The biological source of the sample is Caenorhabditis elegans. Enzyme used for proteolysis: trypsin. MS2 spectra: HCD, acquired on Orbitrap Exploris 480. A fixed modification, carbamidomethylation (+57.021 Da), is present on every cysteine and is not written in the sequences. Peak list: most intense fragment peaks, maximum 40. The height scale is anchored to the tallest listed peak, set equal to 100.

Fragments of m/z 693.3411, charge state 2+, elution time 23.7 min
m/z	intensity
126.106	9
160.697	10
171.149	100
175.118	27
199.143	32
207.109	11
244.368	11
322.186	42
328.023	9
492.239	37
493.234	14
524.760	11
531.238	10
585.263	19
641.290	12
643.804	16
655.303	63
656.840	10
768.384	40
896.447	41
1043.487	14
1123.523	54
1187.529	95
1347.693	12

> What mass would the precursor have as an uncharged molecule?
A neutral mass of 1384.668 Da follows from (m/z − 1.00728) × 2.

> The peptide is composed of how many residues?
The peptide is 12 residues long.

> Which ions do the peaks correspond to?
175.118 = y1 +R; 492.239 = y4 +STE; 655.303 = y5 +Y; 768.384 = y6 +L; 896.447 = y7 +Q; 1043.487 = y8 +M[+15.9949]; 1187.529 = y10 +GS; 643.804 = y11^2 +V; 199.143 = b2 +VV; 585.263 = y10-H2O^2; 171.149 = a2

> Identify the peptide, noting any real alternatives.
1. VVGSM[+15.9949]QLYSTER: 0.99

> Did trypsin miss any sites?
No missed cleavages.